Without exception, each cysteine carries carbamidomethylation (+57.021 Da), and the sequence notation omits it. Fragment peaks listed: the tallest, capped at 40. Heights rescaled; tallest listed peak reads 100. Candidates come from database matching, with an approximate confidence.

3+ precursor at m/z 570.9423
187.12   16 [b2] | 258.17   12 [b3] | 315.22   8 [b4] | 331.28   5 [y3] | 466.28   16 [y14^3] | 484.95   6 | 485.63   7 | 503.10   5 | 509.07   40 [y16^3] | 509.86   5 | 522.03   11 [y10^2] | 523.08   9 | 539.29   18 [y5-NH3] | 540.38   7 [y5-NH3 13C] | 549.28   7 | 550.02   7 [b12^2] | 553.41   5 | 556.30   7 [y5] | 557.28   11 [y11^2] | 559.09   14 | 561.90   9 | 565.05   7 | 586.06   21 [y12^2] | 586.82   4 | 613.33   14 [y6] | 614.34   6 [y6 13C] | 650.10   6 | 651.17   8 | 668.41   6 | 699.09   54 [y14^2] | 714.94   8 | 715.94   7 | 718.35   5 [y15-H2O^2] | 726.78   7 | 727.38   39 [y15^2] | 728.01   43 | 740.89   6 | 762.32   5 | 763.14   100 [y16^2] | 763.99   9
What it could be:
#1 GEAGPQ[Deamidated]GARGSEGPQGVR (likely, 70%)
#2 GEAGPQGARGSEGPQ[Deamidated]GVR (long shot, 20%)
Taxon: Mus musculus
Neutral mass: 1709.805 Da

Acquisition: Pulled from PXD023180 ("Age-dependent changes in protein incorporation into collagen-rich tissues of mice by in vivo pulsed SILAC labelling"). Taxonomy: Mus musculus. Sample details: treatment: pulsed SILAC heavy lysine diet. Enzymatic digestion was performed using trypsin. Fragmentation was done with CID. The fragment scans are low resolution (about ±0.5 m/z).